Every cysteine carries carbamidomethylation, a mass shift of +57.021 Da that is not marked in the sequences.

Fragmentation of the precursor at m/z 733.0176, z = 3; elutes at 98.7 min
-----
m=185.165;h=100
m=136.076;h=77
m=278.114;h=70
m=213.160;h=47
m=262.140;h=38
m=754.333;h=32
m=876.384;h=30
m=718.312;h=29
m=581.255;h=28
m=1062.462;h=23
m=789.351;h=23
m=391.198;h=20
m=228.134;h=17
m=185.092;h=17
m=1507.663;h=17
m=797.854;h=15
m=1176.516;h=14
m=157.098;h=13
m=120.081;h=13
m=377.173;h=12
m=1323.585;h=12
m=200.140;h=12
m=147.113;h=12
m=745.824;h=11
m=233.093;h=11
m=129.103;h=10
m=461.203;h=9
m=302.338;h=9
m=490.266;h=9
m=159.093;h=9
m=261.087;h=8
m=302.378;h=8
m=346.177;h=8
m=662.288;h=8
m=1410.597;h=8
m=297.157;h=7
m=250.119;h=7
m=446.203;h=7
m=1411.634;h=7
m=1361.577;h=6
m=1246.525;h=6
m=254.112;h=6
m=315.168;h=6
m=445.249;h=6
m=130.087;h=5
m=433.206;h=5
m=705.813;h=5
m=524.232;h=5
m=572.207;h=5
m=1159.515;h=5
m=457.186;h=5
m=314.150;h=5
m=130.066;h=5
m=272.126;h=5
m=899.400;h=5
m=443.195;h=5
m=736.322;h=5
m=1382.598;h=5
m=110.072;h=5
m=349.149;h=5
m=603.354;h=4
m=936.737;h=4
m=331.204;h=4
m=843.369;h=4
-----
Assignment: LVYNLSPSFNWSAHGFDDK
Probability: 99%
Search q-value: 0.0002 | Protein match: Mitochondrial 2-methylisocitrate lyase ICL2 (ICL2, Q12031) | Residues: 456-474 | Taxon: Saccharomyces cerevisiae | Stretches of unproven order: L1-V2, Y3-N4
Identified fragments: y1 147.113, y2 262.140, y3 377.173, y4 524.232, y5 581.255, y6 718.312, y7 789.351, y8 876.384, y9 1062.462, y10 1176.516, y11 1323.585, y11(2+) 662.288, y12 1410.597, y12(2+) 705.813, y13 1507.663, y13(2+) 754.333, y14(2+) 797.854, b2 213.160, b4 490.266, b5 603.354, y1-18 129.103, y1-17 130.087, y4-17(2+) 254.112, y13-17(2+) 745.824, a2 185.165, int(SP-28) 157.098, int(SP) 185.092, int(NL-28) 200.140, int(NL) 228.134, int(YN-28) 250.119, int(SPS) 272.126, int(YN) 278.114, int(NLS-18) 297.157, int(NLS) 315.168, int(SFN) 349.149, int(YNL) 391.198, int(PSFN) 446.203, int(HGFD) 457.186, immonium H 110.072, immonium F 120.081, immonium Y 136.076, immonium W 159.093

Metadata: Sample origin: Saccharomyces cerevisiae. Recorded for this sample: material: isolated mitochondria; extract: digitonin-solubilised protein complexes, blue native gel slice; fraction: gel slice 113. Proteolytic enzyme: trypsin. Which instrument? Orbitrap Exploris 480.